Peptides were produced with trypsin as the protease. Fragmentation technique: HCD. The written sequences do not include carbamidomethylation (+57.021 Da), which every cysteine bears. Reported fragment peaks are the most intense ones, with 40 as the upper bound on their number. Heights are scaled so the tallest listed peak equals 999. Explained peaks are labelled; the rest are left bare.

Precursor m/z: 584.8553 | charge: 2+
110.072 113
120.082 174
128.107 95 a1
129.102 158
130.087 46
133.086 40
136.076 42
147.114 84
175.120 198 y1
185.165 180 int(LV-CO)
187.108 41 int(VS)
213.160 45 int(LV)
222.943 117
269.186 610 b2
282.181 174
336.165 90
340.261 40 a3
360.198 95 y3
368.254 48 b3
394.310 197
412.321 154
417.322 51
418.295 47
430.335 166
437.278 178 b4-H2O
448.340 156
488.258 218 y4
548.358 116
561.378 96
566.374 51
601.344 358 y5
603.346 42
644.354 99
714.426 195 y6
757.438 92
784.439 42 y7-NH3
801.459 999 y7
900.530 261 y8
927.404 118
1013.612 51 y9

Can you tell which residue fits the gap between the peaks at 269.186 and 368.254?
The residue mass of valine (V) is 99.068, which matches the gap of 99.068.

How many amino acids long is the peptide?
10 residues in total.

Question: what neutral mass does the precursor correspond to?
With 1.00728 as the proton mass, (m/z − 1.00728) × 2 = 1167.696 Da.

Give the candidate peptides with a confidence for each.
(+42.01)-ILVSLLQANR - 0.99

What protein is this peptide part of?
Annexin A13 (ANXA13, P27216), residues 151 to 160.

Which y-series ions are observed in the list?
y1, y3, y4, y5, y6, y7, y8 and y9.

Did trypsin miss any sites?
Zero missed sites.

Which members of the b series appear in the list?
b2 and b3.